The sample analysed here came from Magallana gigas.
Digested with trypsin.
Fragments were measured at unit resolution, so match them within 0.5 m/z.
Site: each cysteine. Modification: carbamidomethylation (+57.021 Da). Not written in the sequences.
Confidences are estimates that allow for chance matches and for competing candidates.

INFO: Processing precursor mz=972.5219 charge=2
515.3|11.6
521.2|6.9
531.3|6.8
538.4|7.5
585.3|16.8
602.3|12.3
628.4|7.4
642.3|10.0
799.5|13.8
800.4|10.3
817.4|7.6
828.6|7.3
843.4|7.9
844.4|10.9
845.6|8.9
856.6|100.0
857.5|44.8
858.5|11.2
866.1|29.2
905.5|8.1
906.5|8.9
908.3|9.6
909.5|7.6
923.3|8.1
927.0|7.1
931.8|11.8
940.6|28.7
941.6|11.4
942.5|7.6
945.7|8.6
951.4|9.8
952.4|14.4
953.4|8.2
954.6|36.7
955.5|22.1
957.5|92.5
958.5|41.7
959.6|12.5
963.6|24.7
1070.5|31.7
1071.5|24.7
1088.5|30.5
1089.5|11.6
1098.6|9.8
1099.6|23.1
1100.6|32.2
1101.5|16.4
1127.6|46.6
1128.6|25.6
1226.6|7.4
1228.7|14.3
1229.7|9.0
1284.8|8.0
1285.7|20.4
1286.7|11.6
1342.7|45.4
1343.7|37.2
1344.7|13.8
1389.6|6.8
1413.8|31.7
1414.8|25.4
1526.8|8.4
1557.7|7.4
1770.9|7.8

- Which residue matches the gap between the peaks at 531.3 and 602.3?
  The gap is 71.0, which matches alanine (A), residue mass 71.0.

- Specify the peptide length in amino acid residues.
  Length: 19 residues.

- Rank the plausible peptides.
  {"NVGM[+15.9949]IAGGTGITPMLQLVR": 0.99}

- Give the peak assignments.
  856.6: y7
957.5: y8
1127.6: y10
1342.7: y13
857.5: y7 13C
958.5: y8 13C
1343.7: y13 13C
1070.5: y9
1413.8: y14
1088.5: b12
866.1: y17(2+)
1128.6: y10 13C
1414.8: y14 13C
963.6: precursor-H2O(2+)
1285.7: y12
585.3: b6-NH3
1228.7: y11
602.3: b6
515.3: y4
1286.7: y12 13C
1089.5: b12 13C
642.3: b7-NH3
1229.7: y11 13C
906.5: y18-H2O(2+)
1526.8: y15
817.4: b9
628.4: y5
1557.7: b16
828.6: y16-H2O(2+)
531.3: b5

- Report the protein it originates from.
  NADH-cytochrome b5 reductase (A0A8W8MU76), residues 180 to 198 (other genes whose proteins hold it: 3).

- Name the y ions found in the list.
  y4, y5, y7, y8, y9, y10, y11, y12, y13, y14, y15 and y17.

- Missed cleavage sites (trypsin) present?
  Missed cleavages: none.